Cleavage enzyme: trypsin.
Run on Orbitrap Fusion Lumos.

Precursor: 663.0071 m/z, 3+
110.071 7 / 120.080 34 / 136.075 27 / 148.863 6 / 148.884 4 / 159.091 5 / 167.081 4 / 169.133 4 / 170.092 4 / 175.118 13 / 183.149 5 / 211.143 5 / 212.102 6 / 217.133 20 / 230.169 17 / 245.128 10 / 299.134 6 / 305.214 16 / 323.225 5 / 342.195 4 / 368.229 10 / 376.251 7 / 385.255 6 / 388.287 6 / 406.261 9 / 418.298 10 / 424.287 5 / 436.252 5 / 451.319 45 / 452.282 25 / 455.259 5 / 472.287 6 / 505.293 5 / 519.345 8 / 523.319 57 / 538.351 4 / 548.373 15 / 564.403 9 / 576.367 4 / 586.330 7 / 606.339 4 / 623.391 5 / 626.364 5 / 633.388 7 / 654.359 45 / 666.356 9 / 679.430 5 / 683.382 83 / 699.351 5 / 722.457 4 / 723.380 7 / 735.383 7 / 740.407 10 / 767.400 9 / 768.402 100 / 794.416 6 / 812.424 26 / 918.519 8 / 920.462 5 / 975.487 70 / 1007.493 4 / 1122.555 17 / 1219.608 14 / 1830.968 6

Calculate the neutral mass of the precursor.
1985.999 Da, which is the difference m/z − 1.00728 multiplied by 3.

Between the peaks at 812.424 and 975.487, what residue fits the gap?
The gap comes to 163.063. The residue that fits is tyrosine (Y), residue mass 163.063.

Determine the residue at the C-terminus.
Arginine, written R.

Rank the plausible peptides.
[TMTpro]-FAMNPFYEPNSPIR
Confidence: high

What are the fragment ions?
  175.118 y1
  385.255 y3
  472.287 y4
  586.330 y5
  683.382 y6
  342.195 y6^2
  812.424 y7
  975.487 y8
  1122.555 y9
  1219.608 y10
  452.282 b1
  523.319 b2
  654.359 b3
  768.402 b4
  368.229 y3-NH3
  455.259 y4-NH3
  666.356 y6-NH3
  794.416 y7-H2O
  424.287 a1
  626.364 a3
  740.407 a4
  183.149 PI-CO internal
  211.143 PI internal
  212.102 NP internal
  217.133 PF-CO internal
  245.128 PF internal
  299.134 PNS internal
  120.080 immonium F
  136.075 immonium Y
  305.214 tag ion

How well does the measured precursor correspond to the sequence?
The calculated m/z equals 663.0071; accordingly, the error equals 0.0 ppm.

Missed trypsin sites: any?
There are none.